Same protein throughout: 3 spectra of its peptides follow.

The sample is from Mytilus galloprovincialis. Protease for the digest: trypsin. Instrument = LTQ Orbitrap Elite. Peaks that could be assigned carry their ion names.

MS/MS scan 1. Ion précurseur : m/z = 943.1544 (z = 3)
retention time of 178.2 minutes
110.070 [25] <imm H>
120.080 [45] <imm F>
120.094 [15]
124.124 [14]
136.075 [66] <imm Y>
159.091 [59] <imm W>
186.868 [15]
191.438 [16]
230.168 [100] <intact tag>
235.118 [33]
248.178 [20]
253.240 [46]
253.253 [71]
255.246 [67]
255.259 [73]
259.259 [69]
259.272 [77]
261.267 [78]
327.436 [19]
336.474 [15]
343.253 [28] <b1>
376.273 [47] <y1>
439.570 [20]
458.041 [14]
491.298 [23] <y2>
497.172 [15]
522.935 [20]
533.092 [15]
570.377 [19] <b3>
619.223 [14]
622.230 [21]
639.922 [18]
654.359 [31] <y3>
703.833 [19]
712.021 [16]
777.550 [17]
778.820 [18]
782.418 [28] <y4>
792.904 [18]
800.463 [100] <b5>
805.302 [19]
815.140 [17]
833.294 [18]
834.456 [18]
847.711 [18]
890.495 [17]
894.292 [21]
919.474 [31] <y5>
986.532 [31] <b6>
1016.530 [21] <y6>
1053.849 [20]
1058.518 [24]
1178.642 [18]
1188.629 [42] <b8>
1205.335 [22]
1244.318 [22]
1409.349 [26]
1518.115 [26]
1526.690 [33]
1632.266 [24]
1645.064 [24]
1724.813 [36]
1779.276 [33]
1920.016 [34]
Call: (+229.16)-INLTEWTTYFALEPHQYDK(+229.16)
Confidence: 0.99

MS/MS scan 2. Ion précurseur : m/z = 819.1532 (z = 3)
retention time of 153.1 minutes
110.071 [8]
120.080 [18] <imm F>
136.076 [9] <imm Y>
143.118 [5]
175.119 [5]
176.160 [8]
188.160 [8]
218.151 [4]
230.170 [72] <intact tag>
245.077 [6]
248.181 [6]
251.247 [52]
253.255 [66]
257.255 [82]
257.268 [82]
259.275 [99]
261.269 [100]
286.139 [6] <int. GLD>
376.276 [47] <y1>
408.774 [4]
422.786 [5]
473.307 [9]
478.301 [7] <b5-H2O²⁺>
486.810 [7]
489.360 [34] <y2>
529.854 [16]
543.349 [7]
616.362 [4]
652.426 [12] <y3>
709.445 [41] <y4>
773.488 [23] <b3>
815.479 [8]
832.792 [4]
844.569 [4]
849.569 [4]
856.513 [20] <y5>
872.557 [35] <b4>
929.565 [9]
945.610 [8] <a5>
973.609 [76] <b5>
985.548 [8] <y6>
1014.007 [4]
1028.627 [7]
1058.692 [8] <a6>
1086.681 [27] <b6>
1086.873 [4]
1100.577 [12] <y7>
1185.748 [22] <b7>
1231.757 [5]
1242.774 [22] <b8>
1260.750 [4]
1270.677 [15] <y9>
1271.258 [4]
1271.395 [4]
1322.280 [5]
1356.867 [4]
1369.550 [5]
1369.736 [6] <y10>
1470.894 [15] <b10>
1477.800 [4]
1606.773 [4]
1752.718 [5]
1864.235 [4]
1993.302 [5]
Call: (+229.16)-GK(+229.16)EVTIVGLDEFGYLK(+229.16)
Confidence: 0.99

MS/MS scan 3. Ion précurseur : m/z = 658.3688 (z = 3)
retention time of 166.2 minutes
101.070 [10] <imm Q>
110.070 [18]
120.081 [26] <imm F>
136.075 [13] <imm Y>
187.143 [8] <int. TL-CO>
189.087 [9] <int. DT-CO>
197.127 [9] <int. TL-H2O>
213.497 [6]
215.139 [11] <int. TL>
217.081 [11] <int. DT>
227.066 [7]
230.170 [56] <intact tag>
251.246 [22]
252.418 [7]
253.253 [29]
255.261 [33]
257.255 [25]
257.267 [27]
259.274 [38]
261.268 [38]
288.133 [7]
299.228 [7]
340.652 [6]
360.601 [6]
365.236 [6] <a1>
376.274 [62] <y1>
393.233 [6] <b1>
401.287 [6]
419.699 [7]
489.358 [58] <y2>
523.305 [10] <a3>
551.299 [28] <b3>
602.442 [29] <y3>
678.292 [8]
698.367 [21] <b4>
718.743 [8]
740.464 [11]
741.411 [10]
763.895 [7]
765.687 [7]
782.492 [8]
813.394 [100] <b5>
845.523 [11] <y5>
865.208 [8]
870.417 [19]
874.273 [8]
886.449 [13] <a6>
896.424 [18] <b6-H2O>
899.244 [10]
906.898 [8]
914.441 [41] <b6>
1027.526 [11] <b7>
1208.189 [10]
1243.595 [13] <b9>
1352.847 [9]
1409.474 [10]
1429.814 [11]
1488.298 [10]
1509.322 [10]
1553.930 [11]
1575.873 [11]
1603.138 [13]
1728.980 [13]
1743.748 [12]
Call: (+229.16)-YGTFDTLTDQLLK(+229.16)
Confidence: 0.99

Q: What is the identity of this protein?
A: Biotin--protein ligase (MGAL_10B013403, A0A8B6EU44).

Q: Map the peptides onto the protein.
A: YGTFDTLTDQLLK (43-55), INLTEWTTYFALEPHQYDK (82-100), GKEVTIVGLDEFGYLK (795-810).

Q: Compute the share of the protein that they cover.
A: Sequence coverage is 6% (48 of 838 residues).